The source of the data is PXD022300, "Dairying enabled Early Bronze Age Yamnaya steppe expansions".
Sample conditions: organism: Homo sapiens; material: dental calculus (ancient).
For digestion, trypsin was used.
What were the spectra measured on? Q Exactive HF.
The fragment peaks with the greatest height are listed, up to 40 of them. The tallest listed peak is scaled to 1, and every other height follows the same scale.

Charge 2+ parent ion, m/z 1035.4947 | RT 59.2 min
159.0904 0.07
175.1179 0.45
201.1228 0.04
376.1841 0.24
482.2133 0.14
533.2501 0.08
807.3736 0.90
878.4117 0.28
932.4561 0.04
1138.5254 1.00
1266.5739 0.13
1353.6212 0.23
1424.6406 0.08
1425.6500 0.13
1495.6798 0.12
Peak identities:
y9: 1138.53
y6: 807.37
y1: 175.12
y7: 878.41
y12: 1353.62
y11: 1266.57
y13+i: 1425.65
y14: 1495.68
y13: 1424.64
Imm-W: 159.09
b10: 932.46
Top candidate: IAGWFAASGAPYAPEM(ox)CRR (0.85); alternatively anything else (0.15)
Formula: C92H136N26O25S2; Backbone bonds with an ion: 8 of 18; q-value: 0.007